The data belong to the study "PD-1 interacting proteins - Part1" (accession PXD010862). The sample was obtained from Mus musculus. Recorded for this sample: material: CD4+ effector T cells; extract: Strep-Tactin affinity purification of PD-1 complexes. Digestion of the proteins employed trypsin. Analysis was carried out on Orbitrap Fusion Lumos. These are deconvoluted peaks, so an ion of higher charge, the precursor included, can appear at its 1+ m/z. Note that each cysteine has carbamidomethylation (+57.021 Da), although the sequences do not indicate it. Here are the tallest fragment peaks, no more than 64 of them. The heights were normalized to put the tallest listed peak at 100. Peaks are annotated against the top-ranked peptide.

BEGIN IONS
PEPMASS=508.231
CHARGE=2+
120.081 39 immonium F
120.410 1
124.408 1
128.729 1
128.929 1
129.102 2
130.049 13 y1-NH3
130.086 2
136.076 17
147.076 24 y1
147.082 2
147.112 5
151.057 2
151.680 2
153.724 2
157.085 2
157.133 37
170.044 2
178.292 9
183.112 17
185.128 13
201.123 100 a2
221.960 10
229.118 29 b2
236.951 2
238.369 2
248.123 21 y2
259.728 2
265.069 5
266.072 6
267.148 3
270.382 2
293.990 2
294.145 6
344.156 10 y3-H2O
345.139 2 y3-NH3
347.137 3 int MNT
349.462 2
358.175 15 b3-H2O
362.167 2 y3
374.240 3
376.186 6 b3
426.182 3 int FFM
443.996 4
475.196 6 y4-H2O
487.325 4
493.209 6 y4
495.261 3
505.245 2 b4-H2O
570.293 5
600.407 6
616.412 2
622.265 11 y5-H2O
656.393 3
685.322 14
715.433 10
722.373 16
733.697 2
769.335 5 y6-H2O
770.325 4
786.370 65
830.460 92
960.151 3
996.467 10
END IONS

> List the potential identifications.
1) EVFFMNTQ 0.99